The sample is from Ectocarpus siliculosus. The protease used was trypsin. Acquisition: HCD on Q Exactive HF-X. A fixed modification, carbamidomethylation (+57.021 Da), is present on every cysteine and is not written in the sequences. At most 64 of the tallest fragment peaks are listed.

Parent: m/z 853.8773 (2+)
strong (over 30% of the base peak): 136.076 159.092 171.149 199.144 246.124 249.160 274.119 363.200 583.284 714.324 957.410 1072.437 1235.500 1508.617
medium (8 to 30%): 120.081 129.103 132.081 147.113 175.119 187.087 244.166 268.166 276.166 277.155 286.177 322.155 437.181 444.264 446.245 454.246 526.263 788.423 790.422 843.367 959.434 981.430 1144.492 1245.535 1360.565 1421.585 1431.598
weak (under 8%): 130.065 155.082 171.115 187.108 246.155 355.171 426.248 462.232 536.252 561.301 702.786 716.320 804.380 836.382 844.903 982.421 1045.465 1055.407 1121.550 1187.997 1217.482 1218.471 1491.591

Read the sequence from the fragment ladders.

The precursor at m/z 853.8773, charge 2+, has a neutral mass of 1705.740 Da.

The y ladder begins at 19.018 (water plus a proton) and is read from the C-terminus:
y1 175.119: +156.101 = R
y2 276.166: +101.047 = T
y3 363.200: +87.034 = S
y4 526.263: +163.063 = Y
y5 583.284: +57.021 = G
y6 714.324: +131.040 = M
y7 843.367: +129.043 = E
y8 957.410: +114.043 = N
y9 1072.437: +115.027 = D
y10 1235.500: +163.063 = Y
y11 1421.585: +186.085 = W
y12 1508.617: +87.032 = S
Last y ion to whole peptide (MH+): 198.13 = perhaps V + V

From a start of one proton (1.007), the b ions read from the N-terminal end:
b2 199.144: +198.137 = perhaps V + V
b3 286.177: +87.033 = S
b? 1431.598: +1145.421 = an unresolved gap
Gap between the last b ion and the whole peptide (MH+, less water): 257.14 = a gap (could be E + K, or R + T, in either order)

Combined: [198.137 Da]SWYDNEMGYSTR. These steps give only the mass of each gap.

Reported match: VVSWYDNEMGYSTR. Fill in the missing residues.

VV accounts for the 198.137 gap (calc. 198.137).
Its calculated mass is 1705.741 Da, and the precursor gives 1705.740.

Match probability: 99%
What each peak is: [(1235.500, "y10"), (171.149, "a2"), (1072.437, "y9"), (199.144, "b2"), (136.076, "imm Y"), (274.119, "SW internal"), (159.092, "imm W"), (1508.617, "y12"), (246.124, "SW-CO internal"), (957.410, "y8"), (714.324, "y6"), (583.284, "y5"), (363.200, "y3"), (286.177, "b3"), (175.119, "y1"), (1421.585, "y11"), (268.166, "b3-H2O"), (1431.598, "b12"), (843.367, "y7"), (526.263, "y4"), (454.246, "b4-H2O"), (276.166, "y2"), (437.181, "SWY internal"), (187.108, "VS internal"), (1055.407, "y9-NH3"), (702.786, "y11-NH3 2+"), (1218.471, "y10-NH3"), (1491.591, "y12-NH3"), (1217.482, "y10-H2O"), (536.252, "VSWY internal")]